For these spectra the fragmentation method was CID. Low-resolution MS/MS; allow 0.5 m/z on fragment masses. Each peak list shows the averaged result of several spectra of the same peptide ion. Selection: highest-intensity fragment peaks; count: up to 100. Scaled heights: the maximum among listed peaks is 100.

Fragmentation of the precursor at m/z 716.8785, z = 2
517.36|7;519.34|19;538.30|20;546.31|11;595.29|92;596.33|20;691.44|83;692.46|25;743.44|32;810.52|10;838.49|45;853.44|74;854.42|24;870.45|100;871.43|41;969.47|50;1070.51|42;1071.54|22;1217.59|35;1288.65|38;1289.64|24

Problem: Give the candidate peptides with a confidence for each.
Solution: [+144.1021]-AFTVQFGSC[+57.0215]K[+144.1021] (firm)

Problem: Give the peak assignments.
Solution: y3 (538.30), b4-17 (546.31), y4 (595.29), y4 iso1 (596.33), b5 (691.44), b5 iso1 (692.46), a6 (810.52), b6 (838.49), y6-17 (853.44), y6-17 iso1 (854.42), y6 (870.45), y6 iso1 (871.43), y7 (969.47), y8 (1070.51), y8 iso1 (1071.54), y9 (1217.59)

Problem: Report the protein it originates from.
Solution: Photosystem I reaction center subunit N, chloroplastic (PSAN, P49107), residues 118 to 127.

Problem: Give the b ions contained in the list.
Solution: b5 and b6.

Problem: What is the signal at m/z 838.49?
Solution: The signal at m/z 838.49 corresponds to b6, namely the first 6 residues (AFTVQF), charge 1+.